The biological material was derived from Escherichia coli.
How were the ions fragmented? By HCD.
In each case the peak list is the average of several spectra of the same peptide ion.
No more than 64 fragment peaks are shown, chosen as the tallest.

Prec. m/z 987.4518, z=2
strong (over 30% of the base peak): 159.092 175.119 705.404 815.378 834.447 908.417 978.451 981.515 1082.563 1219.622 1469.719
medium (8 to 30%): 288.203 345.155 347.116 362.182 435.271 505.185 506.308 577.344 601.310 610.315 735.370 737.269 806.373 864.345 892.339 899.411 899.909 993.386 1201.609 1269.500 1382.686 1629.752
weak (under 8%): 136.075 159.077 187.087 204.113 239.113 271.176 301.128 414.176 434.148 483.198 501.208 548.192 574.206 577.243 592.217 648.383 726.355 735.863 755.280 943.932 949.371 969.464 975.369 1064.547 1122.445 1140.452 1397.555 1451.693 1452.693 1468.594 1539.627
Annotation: 136.075 Y immonium, 159.077 b2, 159.092 W immonium, 175.119 y1, 239.113 int(HT), 271.176 y2-NH3, 288.203 y2, 301.128 int(YH), 345.155 b3, 347.116 int(WC[+57.0215]), 434.148 int(WC[+57.0215]S), 435.271 y3, 505.185 b4, 506.308 y4, 548.192 int(C[+57.0215]SYH), 574.206 b5-H2O, 577.344 y5, 592.217 b5, 601.310 y11-H2O^2, 610.315 y11^2, 648.383 y6, 705.404 y7, 726.355 y13-H2O^2, 737.269 b6-H2O, 755.280 b6, 806.373 y14-H2O^2, 815.378 y14^2, 834.447 y8, 864.345 a7, 892.339 b7, 899.411 y15-H2O^2, 899.909 y15-NH3^2, 908.417 y15^2, 943.932 y16^2, 975.369 b8-H2O, 978.451 prec-H2O^2, 981.515 y9, 993.386 b8, 1064.547 y10-H2O, 1082.563 y10, 1122.445 b9-H2O, 1140.452 b9, 1201.609 y11-H2O, 1219.622 y11, 1269.500 b10, 1382.686 y12, 1397.555 b12, 1452.693 y13-NH3, 1468.594 b13, 1469.719 y13, 1539.627 b14, 1629.752 y14
Likeliest peptide: SAWC[+57.0215]SYHTFEGAAAFLR
Confidence: secure
Molecular formula: C90H124N24O25S; Theoretical neutral mass: 1972.8890 Da; Share of listed intensity explained: 93%; Backbone bonds with an ion: 16 of 16; Protein's organism: Escherichia coli; Order taken from the database: none